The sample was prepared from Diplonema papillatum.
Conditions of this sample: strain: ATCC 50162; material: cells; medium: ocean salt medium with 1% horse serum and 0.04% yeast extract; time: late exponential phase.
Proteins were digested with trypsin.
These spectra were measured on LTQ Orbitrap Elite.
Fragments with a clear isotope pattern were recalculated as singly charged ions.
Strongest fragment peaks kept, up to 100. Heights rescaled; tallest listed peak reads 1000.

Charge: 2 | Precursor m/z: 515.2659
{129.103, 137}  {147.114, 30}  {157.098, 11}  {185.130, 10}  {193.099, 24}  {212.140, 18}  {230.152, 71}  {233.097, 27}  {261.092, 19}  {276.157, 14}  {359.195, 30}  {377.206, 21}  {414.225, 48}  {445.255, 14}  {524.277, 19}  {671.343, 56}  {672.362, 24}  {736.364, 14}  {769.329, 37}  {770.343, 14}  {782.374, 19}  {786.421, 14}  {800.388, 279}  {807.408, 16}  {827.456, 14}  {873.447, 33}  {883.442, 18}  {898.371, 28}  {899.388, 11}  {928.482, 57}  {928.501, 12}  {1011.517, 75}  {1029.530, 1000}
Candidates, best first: {"TKEFFTEK": "very strong, 99%"}
Modifications: none
Formula: C48H72N10O15
Monoisotopic mass: 1028.5179 Da
Intensity explained: 79%
Cleavages seen: 7 of 7
Source protein: Elongation factor 1 alpha-like protein (C1K9U9)
Residues whose order the peaks leave open: none
Fragment ions: 147.114 y(1), 276.157 y(2), 377.206 y(3), 524.277 y(4), 671.343 y(5), 800.388 y(6), 928.482 y(7), 230.152 b(2), 359.195 b(3), 129.103 y(1)-18, 782.374 y(6)-18, 212.140 b(2)-18, 1029.530 p